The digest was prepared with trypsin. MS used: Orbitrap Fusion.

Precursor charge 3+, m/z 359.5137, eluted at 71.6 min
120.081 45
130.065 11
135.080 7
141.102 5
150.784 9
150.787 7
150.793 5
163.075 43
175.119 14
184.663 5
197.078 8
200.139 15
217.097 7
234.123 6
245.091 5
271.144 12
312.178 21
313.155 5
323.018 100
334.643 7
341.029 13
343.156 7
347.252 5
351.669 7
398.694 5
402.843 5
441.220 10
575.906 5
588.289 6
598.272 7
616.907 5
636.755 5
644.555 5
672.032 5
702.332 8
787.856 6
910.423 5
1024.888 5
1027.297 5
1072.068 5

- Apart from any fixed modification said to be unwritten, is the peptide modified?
  Negative.

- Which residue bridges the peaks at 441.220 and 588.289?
  Observed difference: 147.069. Matching residue: phenylalanine (F). Residue mass: 147.068.

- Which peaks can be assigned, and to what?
  175.119 [y1+ +R], 312.178 [y2+ +H], 441.220 [y3+ +E], 588.289 [y4+ +F], 702.332 [y5+ +N], 351.669 [y5++], 343.156 [y5-NH3++], 200.139 [a2+], 120.081 [immonium F]

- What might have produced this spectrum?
  NLFNFEHR
Conf.: 99%